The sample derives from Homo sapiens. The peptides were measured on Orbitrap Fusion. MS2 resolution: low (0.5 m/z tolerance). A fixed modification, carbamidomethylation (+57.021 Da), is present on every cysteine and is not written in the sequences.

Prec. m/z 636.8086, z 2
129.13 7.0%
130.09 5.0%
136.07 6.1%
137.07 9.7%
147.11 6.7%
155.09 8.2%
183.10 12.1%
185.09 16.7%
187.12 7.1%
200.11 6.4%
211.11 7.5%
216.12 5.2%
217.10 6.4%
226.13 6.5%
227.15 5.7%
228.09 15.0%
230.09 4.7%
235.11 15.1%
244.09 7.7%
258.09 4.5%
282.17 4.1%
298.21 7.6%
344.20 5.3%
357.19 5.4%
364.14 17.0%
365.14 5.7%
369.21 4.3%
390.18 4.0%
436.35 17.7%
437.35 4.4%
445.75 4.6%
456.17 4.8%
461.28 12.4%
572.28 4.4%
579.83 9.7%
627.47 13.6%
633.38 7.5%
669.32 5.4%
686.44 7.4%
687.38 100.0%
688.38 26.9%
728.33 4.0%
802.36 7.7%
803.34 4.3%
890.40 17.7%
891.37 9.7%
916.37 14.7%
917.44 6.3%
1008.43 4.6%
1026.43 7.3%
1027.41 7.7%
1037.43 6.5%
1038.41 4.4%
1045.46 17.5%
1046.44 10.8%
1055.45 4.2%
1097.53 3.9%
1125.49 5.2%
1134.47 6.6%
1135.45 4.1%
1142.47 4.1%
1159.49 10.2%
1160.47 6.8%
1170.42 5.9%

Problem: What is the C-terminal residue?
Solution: R, that is, arginine.

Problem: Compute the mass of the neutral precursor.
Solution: Applying (m/z − 1.00728) × 2 yields 1271.603 Da.

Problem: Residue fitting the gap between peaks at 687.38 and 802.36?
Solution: Here the gap is 114.98, a match for aspartate (D) with its residue mass of 115.03.

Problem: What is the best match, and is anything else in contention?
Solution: INENDPEYIR[Label:13C(6)15N(4)], probability 99%

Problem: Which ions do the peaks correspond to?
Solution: 185.09 y1 | 298.21 y2 | 461.28 y3 | 687.38 y5 | 344.20 y5²⁺ | 802.36 y6 | 916.37 y7 | 1045.46 y8 | 1159.49 y9 | 228.09 b2 | 357.19 b3 | 572.28 y4-H2O | 669.32 y5-H2O | 1027.41 y8-H2O | 1142.47 y9-NH3 | 211.11 b2-NH3 | 200.11 a2 | 136.07 immonium Y | 688.38 y5 13C | 803.34 y6 13C | 917.44 y7 13C | 1046.44 y8 13C | 1160.47 y9 13C

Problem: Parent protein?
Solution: Gamma-adducin (ADD3, Q9UEY8), residues 28 to 37.

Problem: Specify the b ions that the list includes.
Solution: b2 and b3.